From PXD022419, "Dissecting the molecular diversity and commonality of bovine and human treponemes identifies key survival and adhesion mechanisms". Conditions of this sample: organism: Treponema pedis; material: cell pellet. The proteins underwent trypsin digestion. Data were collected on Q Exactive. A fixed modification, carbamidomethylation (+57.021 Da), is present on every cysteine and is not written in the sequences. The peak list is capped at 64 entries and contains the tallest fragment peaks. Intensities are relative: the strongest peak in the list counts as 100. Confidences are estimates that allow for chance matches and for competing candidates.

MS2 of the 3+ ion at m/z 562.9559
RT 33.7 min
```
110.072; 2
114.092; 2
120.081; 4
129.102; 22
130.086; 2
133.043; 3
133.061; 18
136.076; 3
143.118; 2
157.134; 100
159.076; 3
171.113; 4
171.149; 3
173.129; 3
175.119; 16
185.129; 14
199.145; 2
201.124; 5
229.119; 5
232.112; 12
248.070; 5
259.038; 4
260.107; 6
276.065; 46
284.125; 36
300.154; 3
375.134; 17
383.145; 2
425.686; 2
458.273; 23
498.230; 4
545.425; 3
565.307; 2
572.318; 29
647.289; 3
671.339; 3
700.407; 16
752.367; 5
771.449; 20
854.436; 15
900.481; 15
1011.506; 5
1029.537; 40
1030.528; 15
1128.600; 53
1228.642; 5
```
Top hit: AIDCVVEEAKNPSVR
Chance of being right: 0.99
Competing matches: nothing close
Mods: only the fixed ones | Error: +3.1 ppm | Bond coverage: 10 of 14 | Observed mass: 1685.846 Da
Fragment annotation: imm C(cam) (133.043), a2 (157.134), internal VV-CO (171.149), y1 (175.119), b2 (185.129), internal VV (199.145), internal ID-CO (201.124), internal ID (229.119), internal CV-CO (232.112), internal DC-CO (248.070), internal CV (260.107), internal DC (276.065), b3 (300.154), internal DCV (375.134), y4 (458.273), y5 (572.318), y6 (700.407), y7 (771.449), y8 (900.481), y9 (1029.537), y10 (1128.600)